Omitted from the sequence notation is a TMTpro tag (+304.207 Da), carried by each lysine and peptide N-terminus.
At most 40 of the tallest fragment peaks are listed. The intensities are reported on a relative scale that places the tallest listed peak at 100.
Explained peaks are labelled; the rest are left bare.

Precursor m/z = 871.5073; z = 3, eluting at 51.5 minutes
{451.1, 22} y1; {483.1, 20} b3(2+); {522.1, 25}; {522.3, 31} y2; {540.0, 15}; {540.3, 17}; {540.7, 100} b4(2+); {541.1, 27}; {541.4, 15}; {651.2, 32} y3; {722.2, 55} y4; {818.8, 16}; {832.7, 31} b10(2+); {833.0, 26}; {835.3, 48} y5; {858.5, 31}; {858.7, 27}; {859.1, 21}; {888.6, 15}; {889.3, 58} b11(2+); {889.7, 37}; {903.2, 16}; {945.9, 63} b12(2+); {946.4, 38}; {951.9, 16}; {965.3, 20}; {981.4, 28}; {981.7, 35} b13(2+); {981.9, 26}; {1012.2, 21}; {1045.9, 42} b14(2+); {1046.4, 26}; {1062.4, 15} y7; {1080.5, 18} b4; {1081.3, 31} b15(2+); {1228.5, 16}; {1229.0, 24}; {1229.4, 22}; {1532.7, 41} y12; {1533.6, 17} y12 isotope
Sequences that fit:
* LKDDPSQSANLLAEAK (prob. 0.99)
Molecular formula: C96[13C]21H197N23[15N]6O36
Calculated monoisotopic mass: 2611.5003 Da
Intensity explained: 56%
Protein's organism: Staphylococcus aureus
Specificity: one end was not made by the enzyme
Residues the ladder does not order: L1-D3, P5-A9

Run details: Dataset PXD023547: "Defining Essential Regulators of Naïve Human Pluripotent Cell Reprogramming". Taxonomy: Homo sapiens. Conditions of this sample: material: pluripotent stem cell chromatin; extract: anti-PCGF3+5 chromatin immunoprecipitation (RIME). Peptides were generated by digestion with trypsin. MS2 spectra: CID, acquired on Orbitrap Fusion Lumos. Fragment m/z values are accurate only to about 0.5.